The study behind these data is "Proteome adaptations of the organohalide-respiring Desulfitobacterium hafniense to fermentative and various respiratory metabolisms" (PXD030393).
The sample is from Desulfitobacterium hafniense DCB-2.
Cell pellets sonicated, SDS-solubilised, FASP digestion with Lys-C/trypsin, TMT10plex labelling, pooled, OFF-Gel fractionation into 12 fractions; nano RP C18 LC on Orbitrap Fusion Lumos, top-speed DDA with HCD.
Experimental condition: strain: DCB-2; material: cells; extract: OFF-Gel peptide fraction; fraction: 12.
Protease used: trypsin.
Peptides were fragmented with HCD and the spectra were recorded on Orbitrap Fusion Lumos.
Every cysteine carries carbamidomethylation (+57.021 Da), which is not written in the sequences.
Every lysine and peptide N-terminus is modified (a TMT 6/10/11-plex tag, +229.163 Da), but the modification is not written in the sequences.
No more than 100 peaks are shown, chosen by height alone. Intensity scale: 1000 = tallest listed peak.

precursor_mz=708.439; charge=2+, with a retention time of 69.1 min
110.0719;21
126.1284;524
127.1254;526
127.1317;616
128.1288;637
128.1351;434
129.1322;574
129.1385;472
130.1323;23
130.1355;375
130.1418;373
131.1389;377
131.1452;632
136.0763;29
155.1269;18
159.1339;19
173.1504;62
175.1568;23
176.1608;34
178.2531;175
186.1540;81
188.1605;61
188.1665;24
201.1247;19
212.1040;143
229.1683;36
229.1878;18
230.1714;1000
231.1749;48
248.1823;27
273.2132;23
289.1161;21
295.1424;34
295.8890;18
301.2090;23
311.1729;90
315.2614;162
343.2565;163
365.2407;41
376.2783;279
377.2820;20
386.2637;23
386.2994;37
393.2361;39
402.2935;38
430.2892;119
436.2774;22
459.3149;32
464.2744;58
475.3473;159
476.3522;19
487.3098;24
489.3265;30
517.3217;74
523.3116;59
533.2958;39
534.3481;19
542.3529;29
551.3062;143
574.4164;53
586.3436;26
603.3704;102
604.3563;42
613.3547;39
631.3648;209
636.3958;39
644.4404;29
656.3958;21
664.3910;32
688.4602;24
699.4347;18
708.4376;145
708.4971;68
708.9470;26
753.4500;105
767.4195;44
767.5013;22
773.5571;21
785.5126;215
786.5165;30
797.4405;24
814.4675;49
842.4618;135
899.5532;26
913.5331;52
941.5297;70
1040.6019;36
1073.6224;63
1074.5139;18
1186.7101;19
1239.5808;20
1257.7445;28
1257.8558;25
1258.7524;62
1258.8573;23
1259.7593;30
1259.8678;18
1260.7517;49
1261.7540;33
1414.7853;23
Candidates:
* ISSNPNVVK (prob. 99%)
Modifications: only the fixed ones; Formula: C57[13C]8H112N14[15N]2O18; Explained intensity: 80%; Cleavages seen: 8 of 8; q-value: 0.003; Taxon: Desulfitobacterium hafniense
Explained peaks: 376.2783 y1, 475.3473 y2, 574.4164 y3, 688.4602 y4, 785.5126 y5, 899.5532 y6, 1073.6224 y8, 343.2565 b1, 430.2892 b2, 517.3217 b3, 631.3648 b4, 842.4618 b6, 941.5297 b7, 1040.6019 b8, 613.3547 b4-H2O, 315.2614 a1, 402.2935 a2, 489.3265 a3, 603.3704 a4, 814.4675 a6, 913.5331 a7, 699.4347 precursor-H2O++, 708.4376 precursor++, 289.1161 SSN internal, 311.1729 PNV internal, 230.1714 tag ion, 126.1284 tag reporter, 127.1254 tag reporter, 127.1317 tag reporter, 128.1288 tag reporter, 128.1351 tag reporter, 129.1322 tag reporter, 129.1385 tag reporter, 130.1323 tag reporter, 130.1355 tag reporter, 130.1418 tag reporter, 131.1389 tag reporter, 131.1452 tag reporter, 231.1749 tag ion isotope, 377.2820 y1 isotope, 476.3522 y2 isotope, 786.5165 y5 isotope